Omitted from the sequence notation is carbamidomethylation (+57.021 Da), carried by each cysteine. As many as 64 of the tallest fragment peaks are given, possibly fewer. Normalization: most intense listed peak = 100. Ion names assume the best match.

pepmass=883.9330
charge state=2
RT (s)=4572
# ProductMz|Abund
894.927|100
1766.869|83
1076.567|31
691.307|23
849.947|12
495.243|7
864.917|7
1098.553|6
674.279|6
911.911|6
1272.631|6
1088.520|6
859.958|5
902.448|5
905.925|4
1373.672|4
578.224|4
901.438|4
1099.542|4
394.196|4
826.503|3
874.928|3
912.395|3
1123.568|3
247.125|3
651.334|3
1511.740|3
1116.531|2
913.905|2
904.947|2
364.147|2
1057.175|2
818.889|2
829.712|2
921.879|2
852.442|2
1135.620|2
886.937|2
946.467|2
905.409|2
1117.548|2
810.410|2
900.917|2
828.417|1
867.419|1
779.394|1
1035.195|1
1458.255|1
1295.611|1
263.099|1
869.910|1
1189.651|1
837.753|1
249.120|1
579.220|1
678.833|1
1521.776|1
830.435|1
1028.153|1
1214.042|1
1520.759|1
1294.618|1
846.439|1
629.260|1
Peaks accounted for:
y2+: 247.125
y3+: 394.196
y4+: 495.243
y6+: 651.334
y7+: 779.394
y10+: 1076.567
y11+: 1189.651
b5+: 578.224
b6+: 691.307
b8+: 901.438
b10+: 1116.531
b12+: 1272.631
b13+: 1373.672
b14+: 1520.759
b6-NH3+: 674.279
precursor-H2O++: 874.928
precursor+: 1766.869
b8+ M+1: 902.448
Best candidate: NYGNELPLSQGVTFDL (prob. 99%)
Calculated mass: 1765.8523 Da
Protein: NAD-dependent aldehyde dehydrogenase (CPM_0623, A0A1N5TPY2)
Residues: 498-513
Taxon: Cuniculiplasma divulgatum

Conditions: The specimen is from Cuniculiplasma divulgatum. Sample conditions: strain: S5 (JCM 30642T); material: cells; medium: modified DSMZ medium 88. Protein digestion was performed with trypsin.